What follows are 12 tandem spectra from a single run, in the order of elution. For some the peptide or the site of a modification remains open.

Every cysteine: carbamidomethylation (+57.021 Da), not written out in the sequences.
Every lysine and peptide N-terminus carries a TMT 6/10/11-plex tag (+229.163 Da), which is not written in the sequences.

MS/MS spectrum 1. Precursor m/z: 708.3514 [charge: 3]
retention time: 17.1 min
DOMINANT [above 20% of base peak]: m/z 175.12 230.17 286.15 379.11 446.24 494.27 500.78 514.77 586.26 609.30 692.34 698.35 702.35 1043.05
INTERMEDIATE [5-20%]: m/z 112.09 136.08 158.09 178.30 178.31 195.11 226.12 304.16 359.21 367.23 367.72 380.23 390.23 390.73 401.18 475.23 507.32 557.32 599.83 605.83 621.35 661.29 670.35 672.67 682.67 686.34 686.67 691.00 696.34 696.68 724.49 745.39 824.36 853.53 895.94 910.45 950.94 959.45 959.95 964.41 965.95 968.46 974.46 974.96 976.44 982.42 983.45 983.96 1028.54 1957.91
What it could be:
#1 HKEHISAYGEGNER plus a calcium ion in place of two protons (+37.947 Da), site not determined - 90%
Precursor neutral mass: 2122.032 Da
What each peak is: 112.09 is imm(R-NH3), 136.08 is imm(Y), 158.09 is y1-NH3, 175.12 is y1, 230.17 is tag ion, 286.15 is y2-H2O, 304.16 is y2, 367.23 is b1, 401.18 is y3-NH3, 446.24 is b3++, 475.23 is y4, 514.77 is b4++, 586.26 is y5-H2O, 605.83 is b6-H2O++, 661.29 is y6, 702.35 is precursor-H2O+++, 724.49 is b2, 824.36 is y7, 910.45 is b12++, 964.41 is y9-H2O, 965.95 is b13-H2O++, 974.96 is b13++, 982.42 is y9, 1028.54 is b4

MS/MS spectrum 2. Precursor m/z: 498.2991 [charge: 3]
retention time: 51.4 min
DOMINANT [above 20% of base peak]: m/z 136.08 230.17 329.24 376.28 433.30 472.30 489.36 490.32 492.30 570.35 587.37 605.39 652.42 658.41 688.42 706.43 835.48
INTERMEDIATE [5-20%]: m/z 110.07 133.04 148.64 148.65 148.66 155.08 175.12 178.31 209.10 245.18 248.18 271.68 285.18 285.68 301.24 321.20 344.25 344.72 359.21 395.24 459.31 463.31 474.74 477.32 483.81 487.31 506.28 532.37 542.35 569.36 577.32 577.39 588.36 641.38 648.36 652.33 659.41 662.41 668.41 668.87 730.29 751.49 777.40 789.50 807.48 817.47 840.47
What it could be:
#1 VYITEAQT[Dehydrated]K - 80%
Precursor neutral mass: 1491.875 Da
What each peak is: 136.08 is imm(Y), 230.17 is tag ion, 285.18 is y3-H2O++, 285.68 is y3-NH3++, 301.24 is a1, 321.20 is y4-NH3++, 329.24 is b1, 376.28 is y1, 459.31 is y2, 492.30 is b2, 570.35 is y3-NH3, 577.39 is a3, 587.37 is y3, 605.39 is b3, 641.38 is y4-NH3, 658.41 is y4, 688.42 is b4-H2O, 706.43 is b4, 807.48 is a5, 817.47 is b5-H2O, 835.48 is b5

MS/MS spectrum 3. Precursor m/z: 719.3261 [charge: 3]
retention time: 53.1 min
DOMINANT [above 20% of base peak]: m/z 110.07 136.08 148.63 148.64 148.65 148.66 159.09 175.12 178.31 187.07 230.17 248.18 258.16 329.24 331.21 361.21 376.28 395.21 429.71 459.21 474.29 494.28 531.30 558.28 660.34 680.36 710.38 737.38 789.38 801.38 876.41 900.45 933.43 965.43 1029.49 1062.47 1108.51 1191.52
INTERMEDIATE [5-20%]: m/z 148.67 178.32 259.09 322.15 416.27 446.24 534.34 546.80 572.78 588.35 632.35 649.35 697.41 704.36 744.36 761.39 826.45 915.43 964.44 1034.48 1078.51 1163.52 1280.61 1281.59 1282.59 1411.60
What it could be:
#1 VSDEESGEEYGWVHM[Oxidation]R as its M+1 isotope - 98%
Theoretical neutral mass: 2153.9527 Da | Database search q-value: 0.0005 | Precursor neutral mass: 2154.956 Da (M+1 peak)
What each peak is: 110.07 is imm(H), 136.08 is imm(Y), 159.09 is imm(W), 175.12 is y1, 187.07 is internal GE, 230.17 is tag ion, 258.16 is y2-CH4SO, 259.09 is internal EE, 322.15 is y2, 329.24 is b1, 395.21 is y3-CH4SO, 416.27 is b2, 459.21 is y3, 494.28 is y4-CH4SO, 531.30 is b3, 558.28 is y4, 632.35 is a4, 660.34 is b4, 680.36 is y5-CH4SO, 737.38 is y6-CH4SO, 744.36 is y5, 761.39 is a5, 789.38 is b5, 801.38 is y6, 876.41 is b6, 900.45 is y7-CH4SO, 915.43 is b7-H2O, 933.43 is b7, 964.44 is y7, 1029.49 is y8-CH4SO, 1034.48 is a8, 1062.47 is b8, 1163.52 is a9, 1191.52 is b9, 1411.60 is b11

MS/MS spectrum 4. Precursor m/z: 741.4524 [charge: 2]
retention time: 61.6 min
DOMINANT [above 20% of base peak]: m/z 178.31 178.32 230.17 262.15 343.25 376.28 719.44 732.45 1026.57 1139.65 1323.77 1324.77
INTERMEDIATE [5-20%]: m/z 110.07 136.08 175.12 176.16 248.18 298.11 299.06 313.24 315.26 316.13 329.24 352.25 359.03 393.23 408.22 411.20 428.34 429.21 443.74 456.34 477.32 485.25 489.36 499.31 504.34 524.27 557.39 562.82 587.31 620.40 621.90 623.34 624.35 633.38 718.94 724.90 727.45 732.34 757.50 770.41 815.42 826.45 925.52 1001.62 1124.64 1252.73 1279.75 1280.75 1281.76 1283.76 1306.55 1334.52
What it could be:
#1 LITVTPETK + a sodium ion in place of a proton (+21.982 Da) (site open) - 90%
Precursor neutral mass: 1480.890 Da
What each peak is: 230.17 is tag ion, 315.26 is a1, 343.25 is b1, 376.28 is y1, 428.34 is a2, 456.34 is b2, 477.32 is y2, 557.39 is b3, 732.45 is precursor-H2O++, 757.50 is b5, 826.45 is y5, 925.52 is y6, 1026.57 is y7, 1139.65 is y8

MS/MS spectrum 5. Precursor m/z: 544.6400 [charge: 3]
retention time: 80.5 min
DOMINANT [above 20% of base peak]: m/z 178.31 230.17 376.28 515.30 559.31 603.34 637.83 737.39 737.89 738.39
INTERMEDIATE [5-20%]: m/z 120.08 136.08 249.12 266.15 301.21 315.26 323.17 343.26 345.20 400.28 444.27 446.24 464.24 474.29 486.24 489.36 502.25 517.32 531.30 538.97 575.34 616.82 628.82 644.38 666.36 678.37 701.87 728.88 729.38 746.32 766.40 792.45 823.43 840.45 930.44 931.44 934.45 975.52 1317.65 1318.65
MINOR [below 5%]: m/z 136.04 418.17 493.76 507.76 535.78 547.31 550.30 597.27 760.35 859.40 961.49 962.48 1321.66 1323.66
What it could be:
#1 AVDYLNSLEK and a sodium ion in place of a proton (+21.982 Da), position not fixed by the fragments - 85%
Precursor neutral mass: 1630.898 Da
What each peak is: 136.08 is imm(Y), 230.17 is tag ion, 301.21 is b1, 376.28 is y1, 400.28 is b2, 515.30 is b3, 538.97 is precursor-NH3+++, 550.30 is y7-H2O++, 559.31 is y7++, 616.82 is y8++, 666.36 is y9++, 678.37 is b4

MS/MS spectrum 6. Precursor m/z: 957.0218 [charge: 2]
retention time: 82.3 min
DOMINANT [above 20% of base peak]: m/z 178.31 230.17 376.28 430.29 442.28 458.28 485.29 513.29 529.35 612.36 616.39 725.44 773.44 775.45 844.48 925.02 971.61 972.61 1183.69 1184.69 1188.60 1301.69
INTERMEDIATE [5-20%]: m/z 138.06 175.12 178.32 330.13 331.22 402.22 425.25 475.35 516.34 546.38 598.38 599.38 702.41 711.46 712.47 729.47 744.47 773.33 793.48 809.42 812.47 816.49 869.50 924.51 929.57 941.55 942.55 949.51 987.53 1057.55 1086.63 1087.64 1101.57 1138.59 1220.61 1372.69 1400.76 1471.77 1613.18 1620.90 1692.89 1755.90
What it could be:
#1 D[Dehydrated]SVVLSGGPDYAVPLGR - 60%
#2 DS[Dehydrated]VVLSGGPDYAVPLGR - 30%
Too few site-determining ions to place the modification firmly.
Precursor neutral mass: 1912.029 Da
What each peak is for the first candidate: 175.12 is y1, 230.17 is tag ion, 425.25 is y4-NH3, 442.28 is y4, 485.29 is a3, 513.29 is b3, 612.36 is b4, 725.44 is b5, 775.45 is y7, 812.47 is b6, 869.50 is b7, 987.53 is y9, 1101.57 is y11, 1138.59 is b10, 1188.60 is y12, 1301.69 is y13, 1372.69 is b12, 1400.76 is y14, 1471.77 is b13

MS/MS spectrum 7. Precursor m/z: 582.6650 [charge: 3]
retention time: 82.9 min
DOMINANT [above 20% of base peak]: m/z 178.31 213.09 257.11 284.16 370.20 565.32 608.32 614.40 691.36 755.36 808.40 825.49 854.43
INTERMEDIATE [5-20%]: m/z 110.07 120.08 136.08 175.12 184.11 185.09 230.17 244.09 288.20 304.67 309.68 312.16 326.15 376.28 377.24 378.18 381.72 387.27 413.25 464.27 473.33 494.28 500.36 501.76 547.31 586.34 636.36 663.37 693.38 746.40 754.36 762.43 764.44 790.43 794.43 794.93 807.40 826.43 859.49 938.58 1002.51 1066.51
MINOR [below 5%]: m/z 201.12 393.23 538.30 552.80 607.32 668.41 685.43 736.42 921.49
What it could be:
#1 FSTAGDIGT[Dehydrated]ANIVLR - 90%
Theoretical neutral mass: 1744.9675 Da | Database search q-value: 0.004 | Precursor neutral mass: 1744.973 Da
What each peak is: 120.08 is imm(F), 175.12 is y1, 230.17 is tag ion, 244.09 is internal AGD, 288.20 is y2, 326.15 is internal GT[Dehydrated]AN, 377.24 is b1, 387.27 is y3, 413.25 is y8++, 464.27 is b2, 500.36 is y4, 547.31 is b3-H2O, 565.32 is b3, 614.40 is y5, 636.36 is b4, 668.41 is y6-NH3, 685.43 is y6, 693.38 is b5, 808.40 is b6, 825.49 is y8, 921.49 is b7, 938.58 is y9

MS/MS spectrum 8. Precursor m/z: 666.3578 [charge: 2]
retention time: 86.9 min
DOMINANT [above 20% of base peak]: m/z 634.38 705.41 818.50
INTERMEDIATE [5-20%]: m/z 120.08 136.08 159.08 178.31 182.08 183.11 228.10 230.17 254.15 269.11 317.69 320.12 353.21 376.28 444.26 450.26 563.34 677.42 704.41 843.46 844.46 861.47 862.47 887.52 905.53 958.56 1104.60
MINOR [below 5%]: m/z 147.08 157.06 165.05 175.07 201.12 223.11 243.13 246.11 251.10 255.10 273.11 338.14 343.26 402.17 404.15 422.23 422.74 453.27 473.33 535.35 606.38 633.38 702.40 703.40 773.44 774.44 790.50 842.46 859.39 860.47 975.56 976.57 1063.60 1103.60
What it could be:
#1 GYLAAISASSY - 99%
Theoretical neutral mass: 1330.6972 Da | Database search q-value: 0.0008 | Precursor neutral mass: 1330.701 Da | Specificity: one end was not made by the enzyme
What each peak is: 136.08 is imm(Y), 147.08 is internal SS-CO, 157.06 is internal SS-H2O, 159.08 is internal SA, 175.07 is internal SS, 182.08 is y1, 183.11 is internal IS-H2O, 201.12 is internal IS, 228.10 is internal SAS-H2O, 230.17 is tag ion, 246.11 is internal SAS, 251.10 is y2-H2O, 269.11 is y2, 338.14 is y3-H2O, 450.26 is b2, 535.35 is a3, 563.34 is b3, 606.38 is a4, 634.38 is b4, 677.42 is a5, 705.41 is b5, 790.50 is a6, 818.50 is b6, 887.52 is b7-H2O, 905.53 is b7, 958.56 is b8-H2O, 976.57 is b8, 1063.60 is b9

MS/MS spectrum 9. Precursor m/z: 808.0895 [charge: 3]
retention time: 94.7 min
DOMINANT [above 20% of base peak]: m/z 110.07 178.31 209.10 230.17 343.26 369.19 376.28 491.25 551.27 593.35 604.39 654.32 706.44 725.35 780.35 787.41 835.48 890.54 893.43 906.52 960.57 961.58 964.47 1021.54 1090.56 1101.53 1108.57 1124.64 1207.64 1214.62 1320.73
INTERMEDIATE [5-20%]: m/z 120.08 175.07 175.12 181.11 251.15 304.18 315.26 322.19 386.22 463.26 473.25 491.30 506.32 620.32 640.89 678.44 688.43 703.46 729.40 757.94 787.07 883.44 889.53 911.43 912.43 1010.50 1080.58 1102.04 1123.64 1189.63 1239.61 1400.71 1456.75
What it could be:
#1 LYSLEAN[Deamidated]SVIHALCFSPNR as its M+1 isotope - 90%
Theoretical neutral mass: 2420.2361 Da | From protein: Small ribosomal subunit protein RACK1z (RACK1A, O24456) | Precursor neutral mass: 2421.247 Da (M+1 peak)
What each peak is: 110.07 is imm(H), 120.08 is imm(F), 175.12 is y1, 181.11 is internal HA-CO, 209.10 is internal HA, 230.17 is tag ion, 251.15 is internal IH, 315.26 is a1, 322.19 is internal IHA, 343.26 is b1, 369.19 is y3-NH3, 386.22 is y3, 473.25 is y4, 506.32 is b2, 551.27 is y9++, 593.35 is b3, 620.32 is y5, 678.44 is a4, 688.43 is b4-H2O, 706.44 is b4, 729.40 is b11++, 780.35 is y6, 835.48 is b5, 893.43 is y7, 906.52 is b6, 964.47 is y8, 1021.54 is b7, 1080.58 is a8, 1090.56 is b8-H2O, 1101.53 is y9, 1108.57 is b8, 1189.63 is b9-H2O, 1207.64 is b9, 1214.62 is y10, 1320.73 is b10, 1400.71 is y12

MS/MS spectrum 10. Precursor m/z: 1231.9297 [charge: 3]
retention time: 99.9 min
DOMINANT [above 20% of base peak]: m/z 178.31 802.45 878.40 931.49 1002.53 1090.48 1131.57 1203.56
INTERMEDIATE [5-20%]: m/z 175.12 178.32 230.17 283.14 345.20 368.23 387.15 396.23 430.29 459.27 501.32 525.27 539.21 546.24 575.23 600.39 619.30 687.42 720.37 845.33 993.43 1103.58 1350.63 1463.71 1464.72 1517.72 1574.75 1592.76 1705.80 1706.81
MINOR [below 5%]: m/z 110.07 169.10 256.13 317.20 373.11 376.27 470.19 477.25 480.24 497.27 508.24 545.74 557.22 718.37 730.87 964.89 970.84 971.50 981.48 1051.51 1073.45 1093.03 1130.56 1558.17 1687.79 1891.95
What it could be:
#1 SLAVSDEAEPSSDTSPANIELFLPDCVCNVAR as its M+1 isotope - 98%
Theoretical neutral mass: 3691.7548 Da | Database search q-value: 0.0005 | Precursor neutral mass: 3692.767 Da (M+1 peak)
What each peak is: 169.10 is internal PA, 175.12 is y1, 230.17 is tag ion, 256.13 is internal SPA, 283.14 is internal PAN, 317.20 is b1, 387.15 is internal PSSD, 396.23 is internal PANI, 430.29 is b2, 459.27 is y4, 501.32 is b3, 525.27 is internal PANIE, 545.74 is y9++, 546.24 is y9++ 13C, 575.23 is internal PSSDTS, 600.39 is b4, 619.30 is y5, 687.42 is b5, 718.37 is y6, 802.45 is b6, 878.40 is y7, 931.49 is b7, 993.43 is y8, 1002.53 is b8, 1073.45 is y9-NH3, 1090.48 is y9, 1103.58 is a9, 1131.57 is b9, 1203.56 is y10, 1350.63 is y11, 1463.71 is y12, 1464.72 is y12 13C, 1517.72 is b13, 1574.75 is y13-H2O, 1592.76 is y13, 1687.79 is b15-H2O, 1705.80 is b15, 1706.81 is b15 13C

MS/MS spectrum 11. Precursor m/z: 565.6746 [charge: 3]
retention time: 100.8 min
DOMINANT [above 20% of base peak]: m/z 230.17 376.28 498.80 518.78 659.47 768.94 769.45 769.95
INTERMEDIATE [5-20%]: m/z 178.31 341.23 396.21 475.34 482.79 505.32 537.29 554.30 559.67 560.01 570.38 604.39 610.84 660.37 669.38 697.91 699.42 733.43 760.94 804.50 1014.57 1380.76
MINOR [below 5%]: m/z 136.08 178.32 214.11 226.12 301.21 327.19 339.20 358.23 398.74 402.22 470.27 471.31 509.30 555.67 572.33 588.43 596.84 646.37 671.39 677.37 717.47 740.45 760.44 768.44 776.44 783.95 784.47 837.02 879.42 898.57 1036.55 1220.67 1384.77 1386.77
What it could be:
#1 AGIVESLDALVK and a sodium ion in place of a proton (+21.982 Da), position not fixed by the fragments - 90%
Precursor neutral mass: 1694.002 Da
What each peak is: 230.17 is tag ion, 301.21 is b1, 358.23 is b2, 376.28 is y1, 398.74 is y5++, 471.31 is b3, 475.34 is y2, 498.80 is y7++, 559.67 is precursor-H2O+++, 560.01 is precursor-H2O+++ 13C, 570.38 is b4, 588.43 is y3, 659.47 is y4, 697.91 is y11++, 699.42 is b5, 768.44 is b6-H2O, 1036.55 is b8, 1220.67 is b10

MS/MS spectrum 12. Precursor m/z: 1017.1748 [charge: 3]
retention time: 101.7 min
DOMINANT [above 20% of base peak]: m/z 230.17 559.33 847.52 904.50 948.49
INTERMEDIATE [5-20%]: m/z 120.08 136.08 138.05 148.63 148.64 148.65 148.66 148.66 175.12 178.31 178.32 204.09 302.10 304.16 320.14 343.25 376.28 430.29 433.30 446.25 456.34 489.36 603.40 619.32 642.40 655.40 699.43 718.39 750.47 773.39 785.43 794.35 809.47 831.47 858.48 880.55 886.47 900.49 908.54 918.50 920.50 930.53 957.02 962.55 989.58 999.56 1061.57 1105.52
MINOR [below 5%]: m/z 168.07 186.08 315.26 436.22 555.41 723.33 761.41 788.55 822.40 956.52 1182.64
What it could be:
#1 SEIPEYLN[Deamidated]GEVAGDYGYDPFGLGK - 90%
Theoretical neutral mass: 3048.5010 Da | Precursor neutral mass: 3048.503 Da
What each peak is: 120.08 is imm(F), 136.08 is imm(Y), 230.17 is tag ion, 302.10 is internal N[Deamidated]GE, 376.28 is y1, 433.30 is y2, 446.25 is b2, 559.33 is b3, 603.40 is y4, 750.47 is y5, 785.43 is b5, 847.52 is y6, 920.50 is a6, 948.49 is b6, 962.55 is y7, 1061.57 is b7, 1182.64 is y9

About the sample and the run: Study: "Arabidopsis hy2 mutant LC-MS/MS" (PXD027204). Species sampled: Arabidopsis thaliana. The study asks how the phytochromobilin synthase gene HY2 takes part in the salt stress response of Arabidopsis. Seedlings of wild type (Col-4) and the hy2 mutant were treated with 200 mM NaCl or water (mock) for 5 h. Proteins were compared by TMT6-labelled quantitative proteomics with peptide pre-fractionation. Experimental condition: strain: Col-4; material: seedlings; genotype: wild type; medium: half-strength Murashige and Skoog, 1% sucrose, agar; fraction: 5. Digestion of the proteins employed trypsin. Data were collected with HCD fragmentation on Orbitrap Fusion Lumos.